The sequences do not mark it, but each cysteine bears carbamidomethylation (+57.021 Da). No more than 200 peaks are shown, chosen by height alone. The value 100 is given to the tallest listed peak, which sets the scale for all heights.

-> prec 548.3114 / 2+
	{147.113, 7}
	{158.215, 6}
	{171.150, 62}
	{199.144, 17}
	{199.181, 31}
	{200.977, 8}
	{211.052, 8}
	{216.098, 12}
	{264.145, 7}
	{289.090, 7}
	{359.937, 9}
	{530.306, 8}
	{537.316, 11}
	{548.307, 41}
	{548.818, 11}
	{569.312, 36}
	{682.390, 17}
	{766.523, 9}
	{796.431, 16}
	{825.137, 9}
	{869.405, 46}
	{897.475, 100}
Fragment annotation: 147.113 [y1] | 171.150 [a2] | 199.144 [b2] | 216.098 [internal-TN] | 682.390 [y6] | 796.431 [y7] | 897.475 [y8]
Best candidate: VVTNLN[Deamidated]GHIK (0.85) / none of these (0.15)
Modified residues: deamidation on N6
Chemical formula: C48H82N14O15
Calculated mass: 1094.6084 Da
Error: -0.1 ppm
Explained intensity: 48%
Cleavages seen: 4 of 9
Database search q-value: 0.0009
Neutral mass: 1094.608 Da

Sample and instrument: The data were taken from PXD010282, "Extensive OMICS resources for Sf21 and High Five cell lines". The study covers Spodoptera frugiperda and Trichoplusia ni. Experimental condition: strain: High Five; material: cells; extract: tryptic peptides, high pH reversed-phase prefractionated; method: MaxQuant Andromeda peak list, HCD FTMS. Cleavage enzyme: trypsin. Processing: isotope clusters collapsed and converted to charge 1; other peaks left as measured.